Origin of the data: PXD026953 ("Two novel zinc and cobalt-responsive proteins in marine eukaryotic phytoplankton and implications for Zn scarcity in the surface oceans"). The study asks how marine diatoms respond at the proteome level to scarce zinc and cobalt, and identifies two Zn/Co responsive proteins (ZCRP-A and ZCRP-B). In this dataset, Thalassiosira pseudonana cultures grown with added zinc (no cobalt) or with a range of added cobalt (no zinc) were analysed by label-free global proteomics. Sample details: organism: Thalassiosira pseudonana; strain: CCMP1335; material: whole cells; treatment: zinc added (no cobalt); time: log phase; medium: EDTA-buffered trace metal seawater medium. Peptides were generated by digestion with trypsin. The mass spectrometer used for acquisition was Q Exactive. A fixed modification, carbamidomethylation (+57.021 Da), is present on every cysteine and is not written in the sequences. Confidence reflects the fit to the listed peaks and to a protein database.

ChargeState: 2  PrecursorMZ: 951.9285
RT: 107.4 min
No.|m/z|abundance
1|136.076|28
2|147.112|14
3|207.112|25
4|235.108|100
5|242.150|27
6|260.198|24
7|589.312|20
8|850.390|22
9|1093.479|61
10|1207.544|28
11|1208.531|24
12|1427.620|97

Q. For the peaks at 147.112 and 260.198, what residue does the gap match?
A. The gap is 113.086, which matches leucine or isoleucine (L/I), residue mass 113.084.

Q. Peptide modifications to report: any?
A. No, nothing to report.

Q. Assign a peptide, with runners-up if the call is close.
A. YAIQGYNGGECTVDDLK - very strong, 99%

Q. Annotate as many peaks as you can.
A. immonium Y = 136.076, y(1) = 147.112, a(2) = 207.112, b(2) = 235.108, internal-IQ = 242.150, y(2) = 260.198, y(5) = 589.312, y(7) = 850.390, y(10) = 1093.479, y(11) = 1207.544, y(13) = 1427.620

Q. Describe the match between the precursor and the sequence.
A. The error is -2.2 ppm, given a calculated m/z of 951.9305.